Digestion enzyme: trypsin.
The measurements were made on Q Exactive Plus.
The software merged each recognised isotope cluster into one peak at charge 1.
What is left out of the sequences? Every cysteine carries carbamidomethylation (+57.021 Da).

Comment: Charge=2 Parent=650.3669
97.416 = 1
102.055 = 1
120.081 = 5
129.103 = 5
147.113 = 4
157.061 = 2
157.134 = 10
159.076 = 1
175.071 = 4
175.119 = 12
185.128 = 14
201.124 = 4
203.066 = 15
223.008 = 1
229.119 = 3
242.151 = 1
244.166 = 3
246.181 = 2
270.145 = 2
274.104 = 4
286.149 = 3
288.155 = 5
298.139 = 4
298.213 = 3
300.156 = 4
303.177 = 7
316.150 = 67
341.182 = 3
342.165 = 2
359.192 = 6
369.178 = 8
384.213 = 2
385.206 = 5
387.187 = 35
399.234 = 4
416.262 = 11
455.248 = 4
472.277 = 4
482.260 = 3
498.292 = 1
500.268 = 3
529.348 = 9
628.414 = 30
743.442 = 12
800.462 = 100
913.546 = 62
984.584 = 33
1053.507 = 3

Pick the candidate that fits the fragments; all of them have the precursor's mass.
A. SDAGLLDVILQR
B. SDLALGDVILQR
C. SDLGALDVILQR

Candidate B. Per candidate, the matched b and y ions number 8 for A, 13 for B and 9 for C.

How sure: near certain, 99%
Fragment ions: 800.462 -> y7+, 316.150 -> b3+, 913.546 -> y8+, 387.187 -> b4+, 984.584 -> y9+, 628.414 -> y5+, 203.066 -> b2+, 185.128 -> internal-LA, 743.442 -> y6+, 175.119 -> y1+, 416.262 -> y3+, 157.134 -> internal-LA-CO, 529.348 -> y4+, 369.178 -> b4-H2O+, 303.177 -> y2+, 359.192 -> a4+, 288.155 -> a3+, 385.206 -> internal-LGDV, 472.277 -> a5+, 201.124 -> internal-DL-CO, 298.139 -> b3-H2O+, 175.071 -> a2+, 300.156 -> internal-DLA, 399.234 -> y3-NH3+, 500.268 -> b5+, 286.149 -> y2-NH3+, 229.119 -> internal-DL, 482.260 -> b5-H2O+, 298.213 -> internal-LAL, 242.151 -> internal-LQ